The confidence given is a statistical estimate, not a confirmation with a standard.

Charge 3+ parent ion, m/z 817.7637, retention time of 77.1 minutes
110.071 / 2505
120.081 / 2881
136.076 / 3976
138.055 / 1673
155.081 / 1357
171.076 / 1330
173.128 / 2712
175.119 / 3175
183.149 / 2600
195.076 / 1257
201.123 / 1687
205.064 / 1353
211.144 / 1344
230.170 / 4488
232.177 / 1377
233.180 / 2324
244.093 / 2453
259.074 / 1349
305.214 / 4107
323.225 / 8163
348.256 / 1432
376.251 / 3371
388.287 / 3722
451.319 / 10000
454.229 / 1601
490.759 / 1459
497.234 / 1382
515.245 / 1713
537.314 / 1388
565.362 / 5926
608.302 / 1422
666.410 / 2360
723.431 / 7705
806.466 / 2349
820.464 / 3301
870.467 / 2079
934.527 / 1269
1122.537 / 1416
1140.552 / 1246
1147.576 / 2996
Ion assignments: y1 451.319; y2 565.362; y3 666.410; y4 723.431; y5 870.467; b5 515.245; b11 1140.552; y5-CH4SO 806.466; y6-CH4SO 934.527; y6-H2O²⁺ 490.759; b5-H2O 497.234; b11-H2O 1122.537; int. DQPL 454.229; cleaved tag 305.214
Peptide: LGTDQPLDQATISLQM[Oxidation]GTNK[TMTpro] (fairly high, 90%)
PTMs: oxidation on M16 and a TMTpro tag on K20
Calculated mass: 2450.2647 Da
Error: +1.8 ppm
From protein: Calponin-1 (CNN1, P51911)
Position in protein: 193-212
Organism: Homo sapiens
Residues the ladder does not order: L1-Q5, P6-T11, I12-Q15

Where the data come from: In terms of species, the sample is from Homo sapiens. The proteins were cleaved with trypsin. Note that the data were acquired on Orbitrap Exploris 480 with HCD fragmentation.